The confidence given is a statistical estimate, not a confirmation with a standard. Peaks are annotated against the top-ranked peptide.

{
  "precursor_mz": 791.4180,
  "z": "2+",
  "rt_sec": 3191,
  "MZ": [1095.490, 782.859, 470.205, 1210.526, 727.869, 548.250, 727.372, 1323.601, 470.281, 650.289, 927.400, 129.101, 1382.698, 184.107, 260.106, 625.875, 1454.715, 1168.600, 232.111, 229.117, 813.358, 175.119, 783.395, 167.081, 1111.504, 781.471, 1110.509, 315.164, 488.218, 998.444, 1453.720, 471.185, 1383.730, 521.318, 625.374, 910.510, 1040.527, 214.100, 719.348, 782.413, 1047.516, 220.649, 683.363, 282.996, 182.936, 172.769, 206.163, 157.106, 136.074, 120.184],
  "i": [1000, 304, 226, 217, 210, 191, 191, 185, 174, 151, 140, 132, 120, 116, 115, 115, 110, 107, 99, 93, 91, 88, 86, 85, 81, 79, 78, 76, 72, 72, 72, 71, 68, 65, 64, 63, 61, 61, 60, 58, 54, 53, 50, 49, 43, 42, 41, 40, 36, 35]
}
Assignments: y4 (521.318), y6 +FL (781.471), y7 +E (910.510), y9 +EE (1168.600), y11 +DV (1382.698), y12 +A (1453.720), y12²⁺ (727.372), b3 +KAD (315.164), y1-H2O (129.101), parent-H2O²⁺ (782.413), y12²⁺+i (727.869), y12+i (1454.715)
Ranked matches: {"KADVEEEFLAFRK": "90%"}
Mods: none
Formula: C72H112N18O22
Precursor error: +1.0 ppm
Matched intensity: 22%
From protein: Proliferation marker protein Ki-67 (MKI67, P46013)
Neutral mass: 1580.821 Da
Residues whose order the peaks leave open: F8-L9, A10-K13
Likely also present: QMLDPANYGTGMER (2+), giving y1 (175.119), b2 (260.106), b4 (488.218), y6 (650.289), y7 (813.358), y8 (927.400), y10 (1095.490), y12 (1323.601)

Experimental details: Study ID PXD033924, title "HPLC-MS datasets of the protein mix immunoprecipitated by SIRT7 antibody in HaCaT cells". The sample originates from Homo sapiens. Proteins were proteolysed with trypsin. The instrument in this experiment was Orbitrap Fusion; ions were fragmented by HCD.